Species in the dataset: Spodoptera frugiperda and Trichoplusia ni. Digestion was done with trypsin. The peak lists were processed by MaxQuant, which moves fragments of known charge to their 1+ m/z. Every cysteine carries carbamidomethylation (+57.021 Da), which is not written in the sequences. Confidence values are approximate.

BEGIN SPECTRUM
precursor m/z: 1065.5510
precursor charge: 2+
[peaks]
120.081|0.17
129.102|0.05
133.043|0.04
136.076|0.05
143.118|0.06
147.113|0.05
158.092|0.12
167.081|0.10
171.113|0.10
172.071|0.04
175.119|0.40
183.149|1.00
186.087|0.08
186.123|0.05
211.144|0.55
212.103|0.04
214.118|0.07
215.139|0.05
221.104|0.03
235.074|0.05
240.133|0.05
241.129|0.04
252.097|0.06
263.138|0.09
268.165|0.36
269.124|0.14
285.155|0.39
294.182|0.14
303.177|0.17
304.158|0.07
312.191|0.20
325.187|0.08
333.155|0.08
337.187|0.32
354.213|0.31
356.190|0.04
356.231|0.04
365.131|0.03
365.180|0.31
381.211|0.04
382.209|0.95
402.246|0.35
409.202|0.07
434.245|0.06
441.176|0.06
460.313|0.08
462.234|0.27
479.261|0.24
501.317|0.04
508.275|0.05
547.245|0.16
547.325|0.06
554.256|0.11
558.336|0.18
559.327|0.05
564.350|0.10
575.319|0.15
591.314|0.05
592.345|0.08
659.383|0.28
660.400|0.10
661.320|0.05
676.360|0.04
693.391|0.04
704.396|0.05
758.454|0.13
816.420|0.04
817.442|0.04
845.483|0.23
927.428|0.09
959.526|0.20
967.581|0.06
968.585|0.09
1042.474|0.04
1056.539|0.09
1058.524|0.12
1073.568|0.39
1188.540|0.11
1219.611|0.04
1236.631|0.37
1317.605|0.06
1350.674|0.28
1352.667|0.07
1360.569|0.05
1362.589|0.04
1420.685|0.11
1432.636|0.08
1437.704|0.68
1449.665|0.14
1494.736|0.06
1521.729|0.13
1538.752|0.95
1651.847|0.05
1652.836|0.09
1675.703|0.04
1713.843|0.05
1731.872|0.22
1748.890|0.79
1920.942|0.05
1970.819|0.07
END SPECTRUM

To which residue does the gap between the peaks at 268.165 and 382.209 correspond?
Gap of 114.044 observed, consistent with residue mass 114.043 for asparagine (N).

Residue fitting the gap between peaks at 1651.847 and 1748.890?
The gap equals 97.043 and corresponds to proline (P), which has a residue mass of 97.053.

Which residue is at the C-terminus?
R, arginine.

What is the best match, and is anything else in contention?
* PLGNPITSNYNNSVTGVVQR (0.99)

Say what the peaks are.
a2	183.149
y14	1538.752
b4	382.209
y16	1748.890
y13	1437.704
b2	211.144
y1	175.119
y10	1073.568
int. LGN	285.155
y11	1236.631
b3	268.165
y3	402.246
b4-NH3	365.180
a4	354.213
y6	659.383
y12	1350.674
b5-NH3	462.234
b5	479.261
y8	845.483
y16-NH3	1731.872
y9	959.526
int. PIT	312.191
y5	558.336
y2	303.177
b6-NH3	575.319
int. GNP	269.124
int. PIT-H2O	294.182
y14-NH3	1521.729
y7	758.454
y1-NH3	158.092
y13-NH3	1420.685
int. LG	171.113
a6	564.350
precursor-H2O(2+)	1056.539
y15 iso1	1652.836
b6	592.345
int. NPI	325.187
int. LG-CO	143.118
int. IT	215.139
y15	1651.847
Y immonium	136.076
int. GN	172.071
y4	501.317
b7-NH3	676.360
y11-NH3	1219.611
int. NP	212.103
b7	693.391

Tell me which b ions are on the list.
b2, b3, b4, b5, b6 and b7.

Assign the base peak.
m/z 183.149 is identified as a2, representing the first 2 residues (PL), charge 1+, minus CO.